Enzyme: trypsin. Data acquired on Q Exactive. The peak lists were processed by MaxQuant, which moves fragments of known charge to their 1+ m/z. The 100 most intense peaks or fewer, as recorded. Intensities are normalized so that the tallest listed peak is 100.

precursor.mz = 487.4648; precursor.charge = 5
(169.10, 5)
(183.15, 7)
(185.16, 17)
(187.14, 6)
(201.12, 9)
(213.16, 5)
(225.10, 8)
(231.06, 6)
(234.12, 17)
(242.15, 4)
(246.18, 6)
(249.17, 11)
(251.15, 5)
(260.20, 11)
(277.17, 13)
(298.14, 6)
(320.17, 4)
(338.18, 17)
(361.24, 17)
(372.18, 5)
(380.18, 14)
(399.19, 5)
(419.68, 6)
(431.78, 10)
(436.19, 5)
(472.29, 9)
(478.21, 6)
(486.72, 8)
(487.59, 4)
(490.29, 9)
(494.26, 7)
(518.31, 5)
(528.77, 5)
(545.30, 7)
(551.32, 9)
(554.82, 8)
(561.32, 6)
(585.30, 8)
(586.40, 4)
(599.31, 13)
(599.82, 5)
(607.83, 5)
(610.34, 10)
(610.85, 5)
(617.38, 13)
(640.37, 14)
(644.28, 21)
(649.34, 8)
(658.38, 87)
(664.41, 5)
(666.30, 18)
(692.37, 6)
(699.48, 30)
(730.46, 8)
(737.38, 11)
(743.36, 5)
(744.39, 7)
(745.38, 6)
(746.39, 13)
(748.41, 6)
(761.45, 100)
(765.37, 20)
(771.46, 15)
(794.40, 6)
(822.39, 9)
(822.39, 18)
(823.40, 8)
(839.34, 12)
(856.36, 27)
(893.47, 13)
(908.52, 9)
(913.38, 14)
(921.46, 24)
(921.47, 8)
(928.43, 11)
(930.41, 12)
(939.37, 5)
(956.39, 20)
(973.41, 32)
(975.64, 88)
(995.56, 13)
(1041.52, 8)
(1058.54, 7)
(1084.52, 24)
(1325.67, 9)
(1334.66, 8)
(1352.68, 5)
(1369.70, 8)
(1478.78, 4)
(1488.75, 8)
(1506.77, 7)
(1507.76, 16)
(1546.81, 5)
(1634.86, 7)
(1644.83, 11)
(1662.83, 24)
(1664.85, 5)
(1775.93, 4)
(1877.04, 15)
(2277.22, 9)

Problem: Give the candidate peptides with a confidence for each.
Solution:
1) GVGPMKDHVYLQLSHLPAETLK | high, 99%

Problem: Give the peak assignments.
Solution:
mz,ion
260.20,y2
361.24,y3
490.29,y4
561.32,y5
658.38,y6
771.46,y7
908.52,y8
995.56,y9
554.82,y10^2
2277.22,y20
822.39,b8
921.46,b9
1084.52,b10
599.31,b11^2
1325.67,b12
1775.93,b16
640.37,y6-H2O
610.34,y11-NH3^2
748.41,y13-NH3^2
1644.83,b15-H2O
893.47,a9
298.14,int. PAE
320.17,int. LSH-H2O
338.18,int. LSH
399.19,int. PAET

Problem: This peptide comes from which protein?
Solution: succinate dehydrogenase (NEMVEDRAFT_v1g113343, A7SCJ3), residues 330 to 351.